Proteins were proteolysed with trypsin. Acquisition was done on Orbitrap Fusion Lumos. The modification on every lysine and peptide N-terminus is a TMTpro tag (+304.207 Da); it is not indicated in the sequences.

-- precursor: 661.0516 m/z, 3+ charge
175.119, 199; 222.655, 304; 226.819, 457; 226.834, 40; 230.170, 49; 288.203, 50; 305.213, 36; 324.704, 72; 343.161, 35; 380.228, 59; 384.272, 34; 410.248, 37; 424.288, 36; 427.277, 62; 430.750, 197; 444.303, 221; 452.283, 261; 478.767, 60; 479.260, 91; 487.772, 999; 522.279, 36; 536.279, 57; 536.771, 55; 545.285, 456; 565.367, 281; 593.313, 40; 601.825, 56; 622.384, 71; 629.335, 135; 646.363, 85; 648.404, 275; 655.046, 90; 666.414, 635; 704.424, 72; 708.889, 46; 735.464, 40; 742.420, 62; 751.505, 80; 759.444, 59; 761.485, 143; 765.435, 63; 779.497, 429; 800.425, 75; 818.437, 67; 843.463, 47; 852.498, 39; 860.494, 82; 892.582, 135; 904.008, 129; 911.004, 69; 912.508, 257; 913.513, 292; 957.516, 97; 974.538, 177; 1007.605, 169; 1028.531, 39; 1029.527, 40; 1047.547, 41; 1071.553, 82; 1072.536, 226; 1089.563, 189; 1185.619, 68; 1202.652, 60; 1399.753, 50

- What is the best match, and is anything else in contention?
  FITIIN[Deamidated]NTLSDIRR, 0.99

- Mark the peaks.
  175.119 [y1], 222.655 [y3 2+], 305.213 [cleaved tag], 343.161 [int(IN[Deamidated]N)], 380.228 [y6 2+], 424.288 [a1], 427.277 [y3-NH3], 430.750 [y7 2+], 444.303 [y3], 452.283 [b1], 478.767 [y8-H2O 2+], 479.260 [y8-NH3 2+], 487.772 [y8 2+], 536.279 [y9-H2O 2+], 536.771 [y9-NH3 2+], 545.285 [y9 2+], 565.367 [b2], 593.313 [y10-NH3 2+], 601.825 [y10 2+], 629.335 [y5-NH3], 646.363 [y5], 648.404 [b3-H2O], 655.046 [prec-H2O 3+], 666.414 [b3], 708.889 [y12 2+], 742.420 [y6-NH3], 751.505 [a4], 759.444 [y6], 761.485 [b4-H2O], 765.435 [y13 2+], 779.497 [b4], 843.463 [y7-NH3], 860.494 [y7], 892.582 [b5], 904.008 [b13 2+], 957.516 [y8-NH3], 974.538 [y8], 1007.605 [b6], 1071.553 [y9-H2O], 1072.536 [y9-NH3], 1089.563 [y9], 1185.619 [y10-NH3], 1202.652 [y10], 1399.753 [y12-NH3]

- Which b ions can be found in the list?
  b1, b2, b3, b4, b5, b6 and b13.

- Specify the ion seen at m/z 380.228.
  The ion y6 2+ gives the peak at m/z 380.228; it corresponds to the last 6 residues (LSDIRR), charge 2+.

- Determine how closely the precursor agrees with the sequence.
  The m/z should be 661.0516 in theory, so the error is +0.1 ppm.

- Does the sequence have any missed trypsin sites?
  1: after R13.